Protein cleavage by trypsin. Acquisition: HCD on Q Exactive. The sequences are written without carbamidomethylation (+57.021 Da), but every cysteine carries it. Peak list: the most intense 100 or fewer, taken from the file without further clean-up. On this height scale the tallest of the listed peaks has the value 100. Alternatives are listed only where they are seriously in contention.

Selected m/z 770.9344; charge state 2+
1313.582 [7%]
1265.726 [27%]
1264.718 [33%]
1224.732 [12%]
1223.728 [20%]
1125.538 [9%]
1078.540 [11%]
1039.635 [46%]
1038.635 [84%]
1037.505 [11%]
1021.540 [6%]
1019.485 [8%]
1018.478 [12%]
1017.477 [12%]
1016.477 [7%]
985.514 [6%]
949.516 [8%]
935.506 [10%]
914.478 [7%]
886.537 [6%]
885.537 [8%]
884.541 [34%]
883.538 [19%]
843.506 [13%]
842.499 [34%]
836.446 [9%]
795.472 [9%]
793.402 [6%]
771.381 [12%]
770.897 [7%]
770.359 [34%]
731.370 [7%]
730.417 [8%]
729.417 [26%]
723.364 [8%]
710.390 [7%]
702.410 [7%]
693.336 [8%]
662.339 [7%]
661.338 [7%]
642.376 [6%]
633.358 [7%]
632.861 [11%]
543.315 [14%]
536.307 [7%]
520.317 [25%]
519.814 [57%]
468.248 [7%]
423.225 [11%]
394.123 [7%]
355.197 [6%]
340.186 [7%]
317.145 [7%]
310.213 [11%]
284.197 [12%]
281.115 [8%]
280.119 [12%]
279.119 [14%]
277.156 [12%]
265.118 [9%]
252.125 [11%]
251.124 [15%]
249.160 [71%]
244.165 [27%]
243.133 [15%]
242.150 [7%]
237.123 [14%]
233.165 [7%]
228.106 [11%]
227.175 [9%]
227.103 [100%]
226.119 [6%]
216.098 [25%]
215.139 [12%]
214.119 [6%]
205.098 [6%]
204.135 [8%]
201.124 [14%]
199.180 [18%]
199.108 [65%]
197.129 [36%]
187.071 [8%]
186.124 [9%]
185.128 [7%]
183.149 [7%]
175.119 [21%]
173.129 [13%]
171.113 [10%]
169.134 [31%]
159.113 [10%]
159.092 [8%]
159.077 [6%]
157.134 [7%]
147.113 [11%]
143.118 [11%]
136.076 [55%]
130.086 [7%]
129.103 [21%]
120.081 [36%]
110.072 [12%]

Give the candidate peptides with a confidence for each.
1) YIPEPVISVAVEPK	very high

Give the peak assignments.
y1-H2O	129.10
y1-NH3	130.09
immonium Y	136.08
y1	147.11
y2	244.17
a2	249.16
b2	277.16
internal PVI	310.21
internal IPE	340.19
y3-H2O	355.20
internal PEPV	423.23
y10++	519.81
y10++ isotope	520.32
internal PEPVI	536.31
y5	543.32
y12++	632.86
y12++ isotope	633.36
y6	642.38
y7	729.42
y7 isotope	730.42
y8	842.50
y8 isotope	843.51
y12	1264.72
y12 isotope	1265.73

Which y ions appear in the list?
y1, y2, y5, y6, y7, y8, y10 and y12.